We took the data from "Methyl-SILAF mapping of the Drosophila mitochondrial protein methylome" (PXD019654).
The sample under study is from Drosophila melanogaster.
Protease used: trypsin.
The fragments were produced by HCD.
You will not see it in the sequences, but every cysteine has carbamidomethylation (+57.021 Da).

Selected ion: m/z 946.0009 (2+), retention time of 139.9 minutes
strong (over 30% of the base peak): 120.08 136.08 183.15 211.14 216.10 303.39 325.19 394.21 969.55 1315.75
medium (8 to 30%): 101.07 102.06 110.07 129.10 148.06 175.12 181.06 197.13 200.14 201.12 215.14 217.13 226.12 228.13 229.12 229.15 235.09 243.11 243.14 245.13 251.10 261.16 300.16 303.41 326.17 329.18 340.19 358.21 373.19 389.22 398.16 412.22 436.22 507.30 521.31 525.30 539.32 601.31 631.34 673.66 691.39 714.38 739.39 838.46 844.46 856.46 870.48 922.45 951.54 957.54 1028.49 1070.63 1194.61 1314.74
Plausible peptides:
#1 VPAGTIVSMIPINSLYSE (0.90)
Modified residues: none
Theoretical neutral mass: 1889.9809 Da
Explained intensity: 28%
Bonds covered: 8 of 17
From protein: Probable cytochrome P450 12a5, mitochondrial (Cyp12a5, Q9VE01)
Organism: Drosophila melanogaster
Precursor neutral mass: 1889.987 Da
Specificity: one end was not made by the enzyme
Explained peaks:
* 148.06 = y1+
* 235.09 = y2+
* 398.16 = y3+
* 922.45 = y8+
* 197.13 = b2+
* 325.19 = b4+
* 539.32 = b6+
* 856.46 = b9+
* 969.55 = b10+
* 521.31 = b6-H2O+
* 838.46 = b9-H2O+
* 951.54 = b10-H2O+
* 226.12 = int PAG
* 412.22 = int PINS
* 525.30 = int PINSL
* 102.06 = E immonium
* 136.08 = Y immonium